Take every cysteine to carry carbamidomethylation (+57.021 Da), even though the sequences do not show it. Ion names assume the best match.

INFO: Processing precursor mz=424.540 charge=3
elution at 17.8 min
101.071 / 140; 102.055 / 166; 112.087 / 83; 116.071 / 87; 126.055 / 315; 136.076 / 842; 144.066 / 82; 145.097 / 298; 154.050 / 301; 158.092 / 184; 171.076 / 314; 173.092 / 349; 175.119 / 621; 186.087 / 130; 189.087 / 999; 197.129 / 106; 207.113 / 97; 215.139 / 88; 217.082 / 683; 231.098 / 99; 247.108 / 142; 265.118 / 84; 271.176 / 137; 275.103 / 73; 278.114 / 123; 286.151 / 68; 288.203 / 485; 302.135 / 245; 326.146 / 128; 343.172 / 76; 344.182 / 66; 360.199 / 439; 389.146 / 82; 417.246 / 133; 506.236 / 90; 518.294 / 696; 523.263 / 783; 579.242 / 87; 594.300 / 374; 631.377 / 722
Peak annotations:
m/z 101.071: Imm-Q
m/z 102.055: Imm-E
m/z 112.087: Imm-R-NH3
m/z 136.076: Imm-Y
m/z 145.097: a2
m/z 158.092: y1-NH3
m/z 173.092: b2
m/z 175.119: y1
m/z 186.087: int. GQ
m/z 278.114: int. YN
m/z 286.151: y2-NH3
m/z 302.135: b3
m/z 343.172: y3-NH3
m/z 360.199: y3
m/z 506.236: y4-NH3
m/z 523.263: y4
m/z 579.242: b5
m/z 594.300: y5
Best match: TAEYNVAYGQR
Probability: 99%
Mods: none
Chemical formula: C55H82N16O19
Bond coverage: 7 of 10
From protein: Collagen alpha-1(VI) chain (COL6A1, A0A3Q2KM06)
Residues: 990-1000
Precursor neutral mass: 1270.598 Da
Order not shown by the fragments: T1-A2, Y4-N5, G9-Q10

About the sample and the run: Sample organism: Equus caballus. The protease used was trypsin. Data were collected on Q Exactive.